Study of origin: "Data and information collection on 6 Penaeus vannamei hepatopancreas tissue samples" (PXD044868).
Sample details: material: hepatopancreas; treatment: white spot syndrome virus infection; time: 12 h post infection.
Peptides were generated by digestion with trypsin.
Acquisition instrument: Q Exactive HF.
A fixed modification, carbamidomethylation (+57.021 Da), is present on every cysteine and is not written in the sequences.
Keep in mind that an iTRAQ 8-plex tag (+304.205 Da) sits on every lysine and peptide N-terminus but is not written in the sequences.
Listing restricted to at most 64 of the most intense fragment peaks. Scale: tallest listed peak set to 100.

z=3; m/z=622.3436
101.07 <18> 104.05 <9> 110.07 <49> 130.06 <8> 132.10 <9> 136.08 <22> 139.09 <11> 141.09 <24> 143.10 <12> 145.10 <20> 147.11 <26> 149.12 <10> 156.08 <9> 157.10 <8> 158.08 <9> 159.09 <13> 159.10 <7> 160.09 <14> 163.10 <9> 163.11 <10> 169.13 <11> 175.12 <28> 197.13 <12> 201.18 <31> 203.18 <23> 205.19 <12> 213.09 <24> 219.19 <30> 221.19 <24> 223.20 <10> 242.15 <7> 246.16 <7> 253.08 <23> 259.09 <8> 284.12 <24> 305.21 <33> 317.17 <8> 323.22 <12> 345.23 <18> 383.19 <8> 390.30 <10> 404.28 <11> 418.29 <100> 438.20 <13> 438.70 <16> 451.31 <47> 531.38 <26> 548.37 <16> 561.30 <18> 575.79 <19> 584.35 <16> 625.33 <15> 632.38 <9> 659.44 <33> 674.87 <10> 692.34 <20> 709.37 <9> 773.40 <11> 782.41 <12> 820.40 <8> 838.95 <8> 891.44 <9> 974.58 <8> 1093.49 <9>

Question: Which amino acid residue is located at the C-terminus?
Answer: It is arginine (R).

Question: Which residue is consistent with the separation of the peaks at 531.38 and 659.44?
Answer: The residue matching the gap of 128.06 is glutamine (Q), residue mass 128.06.

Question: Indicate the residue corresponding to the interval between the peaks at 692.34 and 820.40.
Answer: Gap: 128.06 | Match: glutamine (Q) | Residue mass: 128.06

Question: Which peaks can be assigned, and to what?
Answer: 175.12 [y1 +R] | 246.16 [y2 +A] | 345.23 [y3 +V] | 561.30 [y5 +TD] | 692.34 [y6 +M] | 820.40 [y7 +Q] | 891.44 [y8 +A] | 1093.49 [y10 +SD] | 418.29 [b1 +L] | 531.38 [b2 +L] | 659.44 [b3 +Q] | 974.58 [b6 +LSD] | 390.30 [a1] | 101.07 [immonium Q] | 104.05 [immonium M]

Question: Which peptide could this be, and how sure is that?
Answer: LLQLSDAQMTDVAR 99%